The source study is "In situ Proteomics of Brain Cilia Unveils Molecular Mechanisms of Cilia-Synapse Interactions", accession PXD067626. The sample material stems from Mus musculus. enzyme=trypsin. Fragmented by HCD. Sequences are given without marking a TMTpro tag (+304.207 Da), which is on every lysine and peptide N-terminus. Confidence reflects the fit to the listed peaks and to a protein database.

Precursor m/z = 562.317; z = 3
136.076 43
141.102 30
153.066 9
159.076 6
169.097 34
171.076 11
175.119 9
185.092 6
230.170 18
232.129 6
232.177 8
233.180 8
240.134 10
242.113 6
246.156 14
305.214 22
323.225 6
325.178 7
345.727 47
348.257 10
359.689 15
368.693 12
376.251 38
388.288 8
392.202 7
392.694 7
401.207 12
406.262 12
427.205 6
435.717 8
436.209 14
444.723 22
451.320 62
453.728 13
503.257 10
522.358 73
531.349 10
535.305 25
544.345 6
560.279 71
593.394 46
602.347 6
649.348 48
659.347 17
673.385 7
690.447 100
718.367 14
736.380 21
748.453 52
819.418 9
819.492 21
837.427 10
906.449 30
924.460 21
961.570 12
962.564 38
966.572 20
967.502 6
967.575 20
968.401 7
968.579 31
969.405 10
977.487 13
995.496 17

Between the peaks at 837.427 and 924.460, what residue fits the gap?
The peaks are 87.033 apart, matching serine (S) with residue mass 87.032.

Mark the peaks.
451.320	y1
522.358	y2
593.394	y3
690.447	y4
345.727	y4++
406.262	b1
535.305	b2
649.348	b3
736.380	b4
837.427	b5
924.460	b6
995.496	b7
718.367	b4-H2O
819.418	b5-H2O
906.449	b6-H2O
977.487	b7-H2O
967.502	a7
141.102	int AP-CO
159.076	int SA
169.097	int AP
240.134	int APA
305.214	tag ion

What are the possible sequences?
TENSTSAPAAK - secure

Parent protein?
Histone H1.0 (H1-0, P10922), residues 2 to 12 (other genes whose proteins hold it: 1).